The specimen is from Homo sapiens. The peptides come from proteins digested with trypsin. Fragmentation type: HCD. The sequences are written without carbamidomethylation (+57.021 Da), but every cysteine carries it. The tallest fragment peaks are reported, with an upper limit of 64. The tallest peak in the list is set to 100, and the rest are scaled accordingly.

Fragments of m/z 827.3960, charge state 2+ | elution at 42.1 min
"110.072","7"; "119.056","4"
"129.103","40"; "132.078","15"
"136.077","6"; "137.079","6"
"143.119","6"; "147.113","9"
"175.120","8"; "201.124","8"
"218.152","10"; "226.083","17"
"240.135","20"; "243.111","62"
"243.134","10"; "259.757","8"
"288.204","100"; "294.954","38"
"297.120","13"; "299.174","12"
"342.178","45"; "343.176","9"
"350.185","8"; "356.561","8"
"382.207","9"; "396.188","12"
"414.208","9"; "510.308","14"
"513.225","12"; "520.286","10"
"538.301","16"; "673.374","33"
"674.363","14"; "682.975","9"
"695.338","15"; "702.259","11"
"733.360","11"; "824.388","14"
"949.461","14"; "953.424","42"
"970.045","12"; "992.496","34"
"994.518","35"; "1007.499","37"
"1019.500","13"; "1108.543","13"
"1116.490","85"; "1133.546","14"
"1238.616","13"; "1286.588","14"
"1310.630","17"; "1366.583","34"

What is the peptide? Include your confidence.
* [-17.0265]-QKQGIYEEYEDIR	almost certain, 99%

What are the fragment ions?
y(2)	288.204
y(8)	1116.490
b(6)-H2O 2+	342.178
y(7)	953.424
b(11)	1366.583
b(2)	240.135
b(5)	538.301
y(5)	695.338
y(10)	1286.588
y(6)	824.388
a(5)	510.308
internal-QGI	299.174
b(5)-H2O	520.286
y(1)	175.120
b(3)-H2O	350.185
immonium Y	136.077